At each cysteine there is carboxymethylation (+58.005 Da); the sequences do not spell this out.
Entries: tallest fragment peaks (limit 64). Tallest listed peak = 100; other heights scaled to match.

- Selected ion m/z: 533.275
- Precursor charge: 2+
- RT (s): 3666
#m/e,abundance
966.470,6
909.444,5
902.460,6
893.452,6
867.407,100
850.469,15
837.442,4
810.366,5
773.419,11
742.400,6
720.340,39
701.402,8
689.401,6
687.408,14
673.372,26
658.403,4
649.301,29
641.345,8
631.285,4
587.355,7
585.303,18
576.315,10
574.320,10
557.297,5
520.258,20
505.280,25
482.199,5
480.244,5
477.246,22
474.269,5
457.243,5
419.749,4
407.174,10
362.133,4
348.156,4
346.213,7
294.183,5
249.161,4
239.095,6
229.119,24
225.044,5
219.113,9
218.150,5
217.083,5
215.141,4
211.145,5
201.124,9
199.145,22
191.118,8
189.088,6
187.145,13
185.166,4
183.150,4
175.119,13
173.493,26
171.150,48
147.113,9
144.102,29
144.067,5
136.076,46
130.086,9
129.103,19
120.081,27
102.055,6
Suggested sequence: VVFAELACR - confident, 99%
PTMs: only the fixed ones; Chemical formula: C47H76N12O14S; Calculated mass: 1064.5325 Da; Stretches of unproven order: A7-C8
Labelled peaks: 102.055 [immonium E], 120.081 [immonium F], 171.150 [a2], 175.119 [y1], 199.145 [b2], 346.213 [b3], 348.156 [int FAE], 407.174 [y3], 520.258 [y4], 631.285 [y5-18], 649.301 [y5], 720.340 [y6], 867.407 [y7], 966.470 [y8]

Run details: The sample derives from Mus musculus. Experimental condition: material: CD4+ T cells. Digestion protease: trypsin. Spectrometer: Orbitrap Fusion.